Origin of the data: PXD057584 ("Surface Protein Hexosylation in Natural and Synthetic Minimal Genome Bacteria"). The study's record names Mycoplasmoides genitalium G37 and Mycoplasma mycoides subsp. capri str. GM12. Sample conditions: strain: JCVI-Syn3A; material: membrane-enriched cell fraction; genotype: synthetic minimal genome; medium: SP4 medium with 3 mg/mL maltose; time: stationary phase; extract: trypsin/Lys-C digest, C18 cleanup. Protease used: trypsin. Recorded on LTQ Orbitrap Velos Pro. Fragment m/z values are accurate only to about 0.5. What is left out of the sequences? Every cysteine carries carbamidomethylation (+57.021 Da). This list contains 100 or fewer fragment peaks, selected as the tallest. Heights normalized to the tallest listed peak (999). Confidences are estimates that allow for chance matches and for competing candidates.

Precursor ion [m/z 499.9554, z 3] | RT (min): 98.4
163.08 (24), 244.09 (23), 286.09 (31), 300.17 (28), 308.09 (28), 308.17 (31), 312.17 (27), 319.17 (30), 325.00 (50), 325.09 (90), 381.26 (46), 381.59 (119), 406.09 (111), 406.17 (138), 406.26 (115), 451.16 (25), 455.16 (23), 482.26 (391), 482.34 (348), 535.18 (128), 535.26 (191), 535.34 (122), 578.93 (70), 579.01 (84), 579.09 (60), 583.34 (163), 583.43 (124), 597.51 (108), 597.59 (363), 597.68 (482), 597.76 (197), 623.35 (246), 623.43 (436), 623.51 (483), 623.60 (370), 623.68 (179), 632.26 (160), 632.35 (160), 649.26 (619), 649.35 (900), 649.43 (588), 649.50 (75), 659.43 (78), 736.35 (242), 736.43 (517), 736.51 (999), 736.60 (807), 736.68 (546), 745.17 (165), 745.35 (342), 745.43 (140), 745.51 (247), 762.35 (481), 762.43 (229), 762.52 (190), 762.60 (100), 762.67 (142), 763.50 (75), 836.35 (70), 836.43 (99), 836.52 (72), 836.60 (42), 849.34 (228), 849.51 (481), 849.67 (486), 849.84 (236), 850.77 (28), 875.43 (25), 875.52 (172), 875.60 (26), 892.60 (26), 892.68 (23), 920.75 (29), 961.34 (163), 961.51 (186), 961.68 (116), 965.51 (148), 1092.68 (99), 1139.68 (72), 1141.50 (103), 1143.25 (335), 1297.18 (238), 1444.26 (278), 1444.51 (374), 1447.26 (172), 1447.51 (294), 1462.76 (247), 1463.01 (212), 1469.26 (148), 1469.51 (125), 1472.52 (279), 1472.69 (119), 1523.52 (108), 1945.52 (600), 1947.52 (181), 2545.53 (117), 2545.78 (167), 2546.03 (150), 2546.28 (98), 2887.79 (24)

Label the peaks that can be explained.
[(312.17, "b3+"), (319.17, "y3+"), (325.09, "y6++"), (381.59, "y7++"), (406.17, "y4+"), (482.26, "b9++"), (535.26, "y5+"), (623.51, "b6+"), (632.35, "y6-NH3+"), (649.35, "y6+"), (736.51, "b7+"), (745.43, "y7-NH3+"), (762.35, "y7+"), (849.67, "b8+"), (875.52, "y8+"), (1092.68, "b10+")]

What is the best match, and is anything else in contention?
TPIVLVIINESDGK (0.99)

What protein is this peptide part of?
Metallo-beta-lactamase superfamily protein (TS59_0332, A0AAE2EJF7, Mycoplasma mycoides), residues 545 to 558.

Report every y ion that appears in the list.
y3, y4, y5, y6, y7 and y8.